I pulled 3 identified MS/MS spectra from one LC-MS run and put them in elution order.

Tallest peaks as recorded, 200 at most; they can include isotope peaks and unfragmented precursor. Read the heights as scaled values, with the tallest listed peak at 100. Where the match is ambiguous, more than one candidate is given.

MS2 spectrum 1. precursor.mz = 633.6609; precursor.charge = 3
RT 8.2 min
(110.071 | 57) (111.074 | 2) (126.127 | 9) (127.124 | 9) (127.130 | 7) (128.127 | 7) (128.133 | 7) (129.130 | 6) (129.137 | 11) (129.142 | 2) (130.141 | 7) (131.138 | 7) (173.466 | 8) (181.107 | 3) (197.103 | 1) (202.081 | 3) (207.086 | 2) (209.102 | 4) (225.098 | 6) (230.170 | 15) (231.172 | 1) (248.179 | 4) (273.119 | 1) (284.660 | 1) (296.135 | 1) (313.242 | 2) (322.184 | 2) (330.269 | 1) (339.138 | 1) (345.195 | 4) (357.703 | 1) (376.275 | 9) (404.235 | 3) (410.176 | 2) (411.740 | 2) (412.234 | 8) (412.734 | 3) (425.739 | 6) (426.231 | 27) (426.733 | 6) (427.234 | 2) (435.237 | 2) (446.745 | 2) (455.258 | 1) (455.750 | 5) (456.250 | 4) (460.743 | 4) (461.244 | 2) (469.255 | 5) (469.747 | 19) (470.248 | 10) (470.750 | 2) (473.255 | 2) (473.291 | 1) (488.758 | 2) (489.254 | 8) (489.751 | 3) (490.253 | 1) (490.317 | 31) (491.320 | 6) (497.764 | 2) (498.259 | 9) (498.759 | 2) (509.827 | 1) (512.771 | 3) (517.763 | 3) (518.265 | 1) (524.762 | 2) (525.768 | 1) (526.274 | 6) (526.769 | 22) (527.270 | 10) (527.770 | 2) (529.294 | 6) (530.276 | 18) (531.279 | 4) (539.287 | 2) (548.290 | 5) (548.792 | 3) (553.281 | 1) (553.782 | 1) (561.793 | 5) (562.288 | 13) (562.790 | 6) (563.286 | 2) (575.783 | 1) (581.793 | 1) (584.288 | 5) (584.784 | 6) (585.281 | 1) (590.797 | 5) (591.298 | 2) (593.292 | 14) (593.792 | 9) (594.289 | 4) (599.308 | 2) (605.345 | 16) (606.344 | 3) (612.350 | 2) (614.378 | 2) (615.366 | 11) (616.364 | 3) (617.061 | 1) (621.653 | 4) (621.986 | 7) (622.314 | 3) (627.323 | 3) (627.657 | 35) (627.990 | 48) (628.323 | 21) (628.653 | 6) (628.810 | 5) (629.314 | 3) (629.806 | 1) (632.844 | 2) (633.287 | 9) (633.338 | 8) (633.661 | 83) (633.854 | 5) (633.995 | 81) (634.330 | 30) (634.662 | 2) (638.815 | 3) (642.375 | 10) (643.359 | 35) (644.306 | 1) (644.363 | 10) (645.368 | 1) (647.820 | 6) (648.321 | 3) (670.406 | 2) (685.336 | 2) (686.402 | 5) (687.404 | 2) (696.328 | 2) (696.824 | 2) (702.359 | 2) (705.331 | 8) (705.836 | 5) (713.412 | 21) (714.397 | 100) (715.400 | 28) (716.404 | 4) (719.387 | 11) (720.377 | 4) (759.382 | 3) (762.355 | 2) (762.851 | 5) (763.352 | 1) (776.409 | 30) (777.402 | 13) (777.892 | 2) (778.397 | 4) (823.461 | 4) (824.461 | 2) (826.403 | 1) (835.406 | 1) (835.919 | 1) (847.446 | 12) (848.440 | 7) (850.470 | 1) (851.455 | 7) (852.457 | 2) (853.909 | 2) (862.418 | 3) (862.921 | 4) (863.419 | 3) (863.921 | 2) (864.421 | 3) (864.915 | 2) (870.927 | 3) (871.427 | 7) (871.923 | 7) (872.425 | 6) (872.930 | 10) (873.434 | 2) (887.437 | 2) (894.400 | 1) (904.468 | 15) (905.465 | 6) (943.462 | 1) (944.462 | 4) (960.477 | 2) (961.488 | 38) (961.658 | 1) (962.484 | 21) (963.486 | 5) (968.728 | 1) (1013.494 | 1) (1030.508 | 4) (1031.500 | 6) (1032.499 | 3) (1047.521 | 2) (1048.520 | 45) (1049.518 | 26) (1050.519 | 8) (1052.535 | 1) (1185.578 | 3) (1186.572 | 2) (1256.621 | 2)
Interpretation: [TMT6plex]-N[Deamidated]GAGIAHSGGAGNDNK[TMT6plex] - firm, 99%
Peak assignments:
ion	m/z
y1	376.275
y2	490.317
y3	605.345
y4	719.387
y5	776.409
y6	847.446
y7	904.468
y8	961.488
y9	1048.520
y9^2	524.762
y10	1185.578
y10^2	593.292
y11	1256.621
y11^2	628.810
y15^2	777.892
b1	345.195
b3	473.255
b4	530.276
b5	643.359
b6	714.397
b7	851.455
b7^2	426.231
b8^2	469.747
b9^2	498.259
b10	1052.535
b10^2	526.769
b11^2	562.288
b12^2	590.797
b13^2	647.820
b14^2	705.331
b15^2	762.355
y2-NH3	473.291
y4-NH3	702.359
y5-NH3	759.382
y7-NH3	887.437
y8-NH3	944.462
y9-H2O	1030.508
y9-NH3	1031.500
y10-H2O^2	584.288
y10-NH3^2	584.784
b8-H2O^2	460.743
b9-H2O^2	489.254
b10-H2O^2	517.763
b11-H2O^2	553.281
b12-H2O^2	581.793
b13-H2O^2	638.815
b14-H2O^2	696.328
a5	615.366
a6	686.402
a7	823.461
precursor-H2O^3	627.657
precursor-NH3^3	627.990
precursor^3	633.661
internal AH-CO	181.107
internal HS-CO	197.103
internal SGG	202.081
internal HS-H2O	207.086
internal AH	209.102
internal HS	225.098
internal SGGA	273.119
internal AHS	296.135
internal IAH	322.184
internal HSGG	339.138
immonium H	110.071
tag ion	230.170
reporter ion	126.127
reporter ion	127.124
reporter ion	127.130
reporter ion	128.127
reporter ion	128.133
reporter ion	129.130
reporter ion	129.137
reporter ion	129.142
reporter ion	130.141
reporter ion	131.138
immonium H isotope	111.074
tag ion isotope	231.172
b7^2 isotope	426.733
b7^2 2nd isotope	427.234
b8-H2O^2 isotope	461.244
b8^2 isotope	470.248
b8^2 2nd isotope	470.750
b9-H2O^2 isotope	489.751
b9-H2O^2 2nd isotope	490.253
y2 isotope	491.320
b9^2 isotope	498.759
b10-H2O^2 isotope	518.265
b10^2 isotope	527.270
b10^2 2nd isotope	527.770
b4 isotope	531.279
b11-H2O^2 isotope	553.782
b11^2 isotope	562.790
b11^2 2nd isotope	563.286
y10-NH3^2 isotope	585.281
b12^2 isotope	591.298
y10^2 isotope	593.792
y10^2 2nd isotope	594.289
y3 isotope	606.344
precursor-NH3^3 isotope	628.323
precursor-NH3^3 2nd isotope	628.653
y11^2 isotope	629.314
precursor^3 isotope	633.995
precursor^3 2nd isotope	634.330
precursor^3 3rd isotope	634.662
b5 isotope	644.363
b5 2nd isotope	645.368
b13^2 isotope	648.321
a6 isotope	687.404
b14-H2O^2 isotope	696.824
b14^2 isotope	705.836
b6 isotope	715.400
b6 2nd isotope	716.404
y15^2 isotope	778.397
a7 isotope	824.461
b7 isotope	852.457
y7 isotope	905.465
y8 isotope	962.484
y8 2nd isotope	963.486
y9-NH3 isotope	1032.499
y9 isotope	1049.518
y9 2nd isotope	1050.519
y10 isotope	1186.572

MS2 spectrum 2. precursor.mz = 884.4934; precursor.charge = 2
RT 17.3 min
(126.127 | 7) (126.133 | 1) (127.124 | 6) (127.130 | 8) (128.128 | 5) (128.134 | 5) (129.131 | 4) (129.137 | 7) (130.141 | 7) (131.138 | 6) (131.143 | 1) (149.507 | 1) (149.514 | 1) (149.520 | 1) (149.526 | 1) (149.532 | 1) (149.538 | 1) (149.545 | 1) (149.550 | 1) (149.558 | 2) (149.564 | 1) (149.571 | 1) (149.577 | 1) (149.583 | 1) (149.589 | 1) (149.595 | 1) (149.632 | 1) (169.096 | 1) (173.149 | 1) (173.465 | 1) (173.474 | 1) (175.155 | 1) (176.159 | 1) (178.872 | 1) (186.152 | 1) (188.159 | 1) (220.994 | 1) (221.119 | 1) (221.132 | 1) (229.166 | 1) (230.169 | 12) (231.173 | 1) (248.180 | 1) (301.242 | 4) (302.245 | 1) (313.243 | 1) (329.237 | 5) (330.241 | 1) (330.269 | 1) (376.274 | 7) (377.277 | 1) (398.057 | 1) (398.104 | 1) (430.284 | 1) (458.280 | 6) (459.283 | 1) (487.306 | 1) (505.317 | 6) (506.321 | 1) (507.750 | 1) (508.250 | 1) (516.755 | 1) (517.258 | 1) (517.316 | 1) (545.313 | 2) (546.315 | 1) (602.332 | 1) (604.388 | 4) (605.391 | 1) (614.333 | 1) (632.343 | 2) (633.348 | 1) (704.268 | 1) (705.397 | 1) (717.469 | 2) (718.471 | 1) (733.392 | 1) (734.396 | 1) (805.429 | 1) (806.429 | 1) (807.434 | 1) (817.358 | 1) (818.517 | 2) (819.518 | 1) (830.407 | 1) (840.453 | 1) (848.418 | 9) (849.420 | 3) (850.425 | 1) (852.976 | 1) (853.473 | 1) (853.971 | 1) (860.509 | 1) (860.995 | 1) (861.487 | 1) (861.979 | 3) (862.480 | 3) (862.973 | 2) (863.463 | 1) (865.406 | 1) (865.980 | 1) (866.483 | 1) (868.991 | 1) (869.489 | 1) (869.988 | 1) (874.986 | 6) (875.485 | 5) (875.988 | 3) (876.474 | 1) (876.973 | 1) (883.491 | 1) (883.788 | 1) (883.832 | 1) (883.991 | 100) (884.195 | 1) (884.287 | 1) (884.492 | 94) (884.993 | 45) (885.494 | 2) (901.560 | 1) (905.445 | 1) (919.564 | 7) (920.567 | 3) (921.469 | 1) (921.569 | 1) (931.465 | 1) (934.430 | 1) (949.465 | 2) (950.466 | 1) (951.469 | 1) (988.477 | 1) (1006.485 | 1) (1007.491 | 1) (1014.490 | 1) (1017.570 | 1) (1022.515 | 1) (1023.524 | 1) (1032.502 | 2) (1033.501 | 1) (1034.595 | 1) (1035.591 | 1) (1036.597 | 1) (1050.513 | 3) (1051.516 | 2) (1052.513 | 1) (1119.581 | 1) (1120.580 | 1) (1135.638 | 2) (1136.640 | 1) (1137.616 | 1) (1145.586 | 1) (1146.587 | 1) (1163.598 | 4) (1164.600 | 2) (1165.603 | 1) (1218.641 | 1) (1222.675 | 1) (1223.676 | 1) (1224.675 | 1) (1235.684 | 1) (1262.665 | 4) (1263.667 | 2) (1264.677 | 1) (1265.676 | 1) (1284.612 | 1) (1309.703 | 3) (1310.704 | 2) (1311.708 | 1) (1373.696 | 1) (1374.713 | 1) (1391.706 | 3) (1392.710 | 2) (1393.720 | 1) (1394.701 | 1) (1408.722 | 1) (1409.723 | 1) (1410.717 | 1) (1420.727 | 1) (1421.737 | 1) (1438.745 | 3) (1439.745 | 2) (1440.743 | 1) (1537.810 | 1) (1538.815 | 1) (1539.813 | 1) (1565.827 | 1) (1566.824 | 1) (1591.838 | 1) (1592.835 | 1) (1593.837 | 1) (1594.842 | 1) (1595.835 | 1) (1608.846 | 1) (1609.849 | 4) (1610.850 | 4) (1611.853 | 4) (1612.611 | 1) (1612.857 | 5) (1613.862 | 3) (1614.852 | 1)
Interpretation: [TMT6plex]-VESSTDTTLVEK[TMT6plex] as its M+1 isotope - firm, 99%
Peak assignments:
ion	m/z
y1	376.274
y2	505.317
y3	604.388
y4	717.469
y5	818.517
y6	919.564
y7	1034.595
y8	1135.638
y9	1222.675
y10	1309.703
y11	1438.745
b1	329.237
b2	458.280
b3	545.313
b4	632.343
b5	733.392
b6	848.418
b7	949.465
b8	1050.513
b9	1163.598
b10	1262.665
b11	1391.706
y2-H2O	487.306
y6-H2O	901.560
y7-NH3	1017.570
y11-H2O	1420.727
b4-H2O	614.333
b6-H2O	830.407
b8-H2O	1032.502
b9-H2O	1145.586
b11-H2O	1373.696
a1	301.242
a2	430.284
a3	517.316
a5	705.397
a7	921.469
a8	1022.515
precursor-H2O^2	874.986
precursor^2	883.991
tag ion	230.169
reporter ion	126.127
reporter ion	126.133
reporter ion	127.124
reporter ion	127.130
reporter ion	128.128
reporter ion	128.134
reporter ion	129.131
reporter ion	129.137
reporter ion	130.141
reporter ion	131.138
reporter ion	131.143
tag ion isotope	231.173
a1 isotope	302.245
b1 isotope	330.241
y1 isotope	377.277
b2 isotope	459.283
y2 isotope	506.321
b3 isotope	546.315
y3 isotope	605.391
b4 isotope	633.348
y4 isotope	718.471
b5 isotope	734.396
y5 isotope	819.518
b6 isotope	849.420
b6 2nd isotope	850.425
precursor-H2O^2 isotope	875.485
precursor-H2O^2 2nd isotope	875.988
precursor^2 isotope	884.492
precursor^2 2nd isotope	884.993
precursor^2 3rd isotope	885.494
y6 isotope	920.567
y6 2nd isotope	921.569
b7 isotope	950.466
b7 2nd isotope	951.469
a8 isotope	1023.524
b8-H2O isotope	1033.501
y7 isotope	1035.591
y7 2nd isotope	1036.597
b8 isotope	1051.516
b8 2nd isotope	1052.513
y8 isotope	1136.640
b9-H2O isotope	1146.587
b9 isotope	1164.600
b9 2nd isotope	1165.603
y9 isotope	1223.676
y9 2nd isotope	1224.675
b10 isotope	1263.667
b10 2nd isotope	1264.677
b10 3rd isotope	1265.676
y10 isotope	1310.704
y10 2nd isotope	1311.708
b11 isotope	1392.710
b11 2nd isotope	1393.720
y11-H2O isotope	1421.737
y11 isotope	1439.745
y11 2nd isotope	1440.743

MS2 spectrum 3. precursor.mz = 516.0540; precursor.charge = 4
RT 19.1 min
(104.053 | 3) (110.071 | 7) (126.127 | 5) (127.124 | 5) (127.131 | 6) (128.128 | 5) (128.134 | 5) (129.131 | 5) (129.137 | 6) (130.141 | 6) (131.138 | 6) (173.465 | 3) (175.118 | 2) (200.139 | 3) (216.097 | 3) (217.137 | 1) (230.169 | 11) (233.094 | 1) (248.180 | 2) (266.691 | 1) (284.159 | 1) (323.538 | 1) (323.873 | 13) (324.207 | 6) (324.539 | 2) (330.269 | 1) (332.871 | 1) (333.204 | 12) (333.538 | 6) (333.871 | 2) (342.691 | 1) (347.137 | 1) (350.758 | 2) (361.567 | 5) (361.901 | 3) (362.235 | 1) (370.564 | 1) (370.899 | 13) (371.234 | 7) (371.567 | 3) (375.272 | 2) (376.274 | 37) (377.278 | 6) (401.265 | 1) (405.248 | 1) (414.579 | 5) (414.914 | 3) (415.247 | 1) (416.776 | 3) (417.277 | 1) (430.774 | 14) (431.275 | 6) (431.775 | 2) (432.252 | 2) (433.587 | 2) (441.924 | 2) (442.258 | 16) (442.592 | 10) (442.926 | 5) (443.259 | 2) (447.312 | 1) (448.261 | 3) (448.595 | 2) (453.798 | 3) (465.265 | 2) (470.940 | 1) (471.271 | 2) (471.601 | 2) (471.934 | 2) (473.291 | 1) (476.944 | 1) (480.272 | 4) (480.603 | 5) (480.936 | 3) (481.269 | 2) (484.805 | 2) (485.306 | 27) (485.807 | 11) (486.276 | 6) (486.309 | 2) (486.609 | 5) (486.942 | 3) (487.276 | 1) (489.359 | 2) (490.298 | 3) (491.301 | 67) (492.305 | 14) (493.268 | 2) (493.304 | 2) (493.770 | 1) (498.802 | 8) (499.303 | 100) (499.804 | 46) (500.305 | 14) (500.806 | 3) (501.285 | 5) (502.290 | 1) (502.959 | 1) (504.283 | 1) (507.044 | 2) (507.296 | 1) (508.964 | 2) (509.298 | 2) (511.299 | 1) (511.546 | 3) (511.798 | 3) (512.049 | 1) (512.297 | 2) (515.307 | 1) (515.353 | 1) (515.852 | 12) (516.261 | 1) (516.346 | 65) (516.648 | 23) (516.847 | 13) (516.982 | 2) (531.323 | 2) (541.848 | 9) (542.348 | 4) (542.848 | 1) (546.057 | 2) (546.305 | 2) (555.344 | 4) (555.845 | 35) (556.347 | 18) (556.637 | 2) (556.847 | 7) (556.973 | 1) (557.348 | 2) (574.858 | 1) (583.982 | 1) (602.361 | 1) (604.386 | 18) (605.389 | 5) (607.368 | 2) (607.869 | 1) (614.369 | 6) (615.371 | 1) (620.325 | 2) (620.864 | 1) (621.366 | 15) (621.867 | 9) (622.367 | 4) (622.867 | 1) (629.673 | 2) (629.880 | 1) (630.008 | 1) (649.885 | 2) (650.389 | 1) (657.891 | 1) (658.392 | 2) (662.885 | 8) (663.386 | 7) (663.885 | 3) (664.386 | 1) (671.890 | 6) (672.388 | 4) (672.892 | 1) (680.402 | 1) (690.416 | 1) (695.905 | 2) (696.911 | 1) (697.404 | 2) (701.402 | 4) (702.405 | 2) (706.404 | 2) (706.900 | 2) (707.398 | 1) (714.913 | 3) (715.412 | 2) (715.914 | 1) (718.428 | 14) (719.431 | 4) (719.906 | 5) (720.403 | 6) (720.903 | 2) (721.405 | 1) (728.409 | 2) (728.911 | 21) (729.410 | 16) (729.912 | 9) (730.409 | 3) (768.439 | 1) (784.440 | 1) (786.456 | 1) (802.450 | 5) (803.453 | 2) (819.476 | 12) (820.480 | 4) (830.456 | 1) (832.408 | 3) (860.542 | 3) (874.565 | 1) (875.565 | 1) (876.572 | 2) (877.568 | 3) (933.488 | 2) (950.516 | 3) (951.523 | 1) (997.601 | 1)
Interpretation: [TMT6plex]-K[TMT6plex]LC[Carbamidomethyl]HLMTNIDK[TMT6plex] as its M+1 isotope - firm, 99%
Peak assignments:
ion	m/z
y1	376.274
y2	491.301
y3	604.386
y4	718.428
y5	819.476
y6	950.516
b2^2	350.758
b3	860.542
b3^2	430.774
b4	997.601
b4^2	499.303
b4^3	333.204
b5^2	555.845
b5^3	370.899
b6^2	621.366
b6^3	414.579
b7^2	671.890
b7^3	448.261
b8^2	728.911
b8^3	486.276
y2-H2O	473.291
y4-NH3	701.402
y5-NH3	802.450
y6-NH3	933.488
b4-H2O^2	490.298
b7-H2O^2	662.885
b8-H2O^2	719.906
b8-NH3^2	720.403
precursor-H2O^4	511.299
precursor-NH3^4	511.546
internal TN	216.097
internal MT	233.094
internal MTN	347.137
immonium M	104.053
immonium H	110.071
tag ion	230.169
reporter ion	126.127
reporter ion	127.124
reporter ion	127.131
reporter ion	128.128
reporter ion	128.134
reporter ion	129.131
reporter ion	129.137
reporter ion	130.141
reporter ion	131.138
b4^3 isotope	333.538
b4^3 2nd isotope	333.871
b5^3 isotope	371.234
b5^3 2nd isotope	371.567
y1 isotope	377.278
b6^3 isotope	414.914
b6^3 2nd isotope	415.247
b3^2 isotope	431.275
b3^2 2nd isotope	431.775
b7^3 isotope	448.595
b8^3 isotope	486.609
b8^3 2nd isotope	486.942
b8^3 3rd isotope	487.276
y2 isotope	492.305
y2 2nd isotope	493.304
b4^2 isotope	499.804
b4^2 2nd isotope	500.305
b4^2 3rd isotope	500.806
precursor-NH3^4 isotope	511.798
precursor-NH3^4 2nd isotope	512.049
precursor-NH3^4 3rd isotope	512.297
b5^2 isotope	556.347
b5^2 2nd isotope	556.847
b5^2 3rd isotope	557.348
y3 isotope	605.389
b6^2 isotope	621.867
b6^2 2nd isotope	622.367
b6^2 3rd isotope	622.867
b7-H2O^2 isotope	663.386
b7-H2O^2 2nd isotope	663.885
b7-H2O^2 3rd isotope	664.386
b7^2 isotope	672.388
b7^2 2nd isotope	672.892
y4-NH3 isotope	702.405
y4 isotope	719.431
b8-NH3^2 isotope	720.903
b8-NH3^2 2nd isotope	721.405
b8^2 isotope	729.410
b8^2 2nd isotope	729.912
b8^2 3rd isotope	730.409
y5-NH3 isotope	803.453
y5 isotope	820.480
y6 isotope	951.523

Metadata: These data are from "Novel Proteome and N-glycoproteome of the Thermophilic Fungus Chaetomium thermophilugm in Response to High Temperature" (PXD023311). Sample source (organism): Thermochaetoides thermophila. Recorded for this sample: strain: CGMCC 3.17990; material: mycelium; medium: CCM medium; time: 3 days growth; temperature: 30, 50 and 55 °C mixed in one TMT set; fraction: 7. Protein digestion was performed with trypsin. Mass spectrometer Q Exactive Plus, fragmentation HCD.